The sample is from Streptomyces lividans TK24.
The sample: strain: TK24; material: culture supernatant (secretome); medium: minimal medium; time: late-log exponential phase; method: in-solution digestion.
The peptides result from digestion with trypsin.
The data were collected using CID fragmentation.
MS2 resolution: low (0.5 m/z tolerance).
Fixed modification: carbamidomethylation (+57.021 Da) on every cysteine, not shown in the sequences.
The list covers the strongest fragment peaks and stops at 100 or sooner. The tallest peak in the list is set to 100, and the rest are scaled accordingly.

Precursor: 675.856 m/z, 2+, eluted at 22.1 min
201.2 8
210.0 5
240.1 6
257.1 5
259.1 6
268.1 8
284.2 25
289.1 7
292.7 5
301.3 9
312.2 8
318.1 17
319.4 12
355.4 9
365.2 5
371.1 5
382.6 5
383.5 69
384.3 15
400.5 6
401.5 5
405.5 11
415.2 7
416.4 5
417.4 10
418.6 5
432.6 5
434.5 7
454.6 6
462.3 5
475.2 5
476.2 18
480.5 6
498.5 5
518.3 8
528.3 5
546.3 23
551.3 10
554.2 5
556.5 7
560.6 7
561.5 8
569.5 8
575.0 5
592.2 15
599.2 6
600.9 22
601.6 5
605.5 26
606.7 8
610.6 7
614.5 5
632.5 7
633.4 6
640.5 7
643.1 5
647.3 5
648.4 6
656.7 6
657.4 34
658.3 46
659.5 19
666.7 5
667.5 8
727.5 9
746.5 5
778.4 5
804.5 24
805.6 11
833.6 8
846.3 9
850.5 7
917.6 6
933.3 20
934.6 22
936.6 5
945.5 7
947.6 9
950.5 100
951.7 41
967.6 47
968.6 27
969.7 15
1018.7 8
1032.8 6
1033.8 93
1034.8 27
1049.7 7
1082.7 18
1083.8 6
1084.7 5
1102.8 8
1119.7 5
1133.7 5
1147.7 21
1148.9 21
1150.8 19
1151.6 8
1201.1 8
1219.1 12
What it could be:
1. TVTVPAHDLVNAN	near certain, 99%
Backbone bonds with an ion: 8 of 12 | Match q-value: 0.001 | Protein: Secreted protein (SLIV_01030, A0ABM5QTM3) | Protein's organism: Streptomyces lividans | Observed mass: 1349.697 Da | Order not fixed by the main ion series: T1-V2, H7-L9, A12-N13
Annotation: {"b2": 201.2, "b3-H2O": 284.2, "y3": 318.1, "y4": 417.4, "b5-H2O": 480.5, "b5": 498.5, "b6-H2O": 551.3, "b6": 569.5, "b9": 934.6, "y9": 950.5, "y9 iso1": 951.7, "b10": 1033.8, "b10 iso1": 1034.8, "y10": 1049.7, "y11-NH3": 1133.7, "b11": 1147.7, "y11": 1150.8, "y11 iso1": 1151.6}